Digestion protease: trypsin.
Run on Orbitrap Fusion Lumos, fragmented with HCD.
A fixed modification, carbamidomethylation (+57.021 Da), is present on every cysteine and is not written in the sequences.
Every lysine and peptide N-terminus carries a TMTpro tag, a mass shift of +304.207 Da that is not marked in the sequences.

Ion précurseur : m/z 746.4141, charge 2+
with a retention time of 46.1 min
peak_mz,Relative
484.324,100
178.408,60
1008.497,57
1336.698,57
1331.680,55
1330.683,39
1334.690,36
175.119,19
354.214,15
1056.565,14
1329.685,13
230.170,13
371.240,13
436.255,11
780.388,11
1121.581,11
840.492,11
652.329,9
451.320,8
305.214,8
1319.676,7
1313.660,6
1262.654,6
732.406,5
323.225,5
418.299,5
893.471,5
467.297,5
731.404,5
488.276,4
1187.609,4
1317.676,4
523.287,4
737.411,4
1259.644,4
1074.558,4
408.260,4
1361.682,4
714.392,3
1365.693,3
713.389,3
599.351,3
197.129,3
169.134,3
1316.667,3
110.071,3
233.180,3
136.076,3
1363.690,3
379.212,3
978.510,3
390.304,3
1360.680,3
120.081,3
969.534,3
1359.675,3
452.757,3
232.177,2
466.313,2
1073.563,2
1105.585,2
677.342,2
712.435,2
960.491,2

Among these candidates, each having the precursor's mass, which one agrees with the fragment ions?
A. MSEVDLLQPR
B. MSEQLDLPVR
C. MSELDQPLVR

Option B: MSEQLDLPVR. Matched b and y ions: 7 for A, 15 for B and 9 for C.

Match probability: 99%
Explained peaks:
169.134 internal PV-28
175.119 y1
197.129 internal PV
305.214 tag ion
354.214 y3-17
371.240 y3
408.260 a1
436.255 b1
466.313 y4-18
467.297 y4-17
484.324 y4
523.287 b2
599.351 y5
652.329 b3
712.435 y6
737.411 prec-18^2
780.388 b4
840.492 y7
893.471 b5
969.534 y8
1008.497 b6
1056.565 y9
1121.581 b7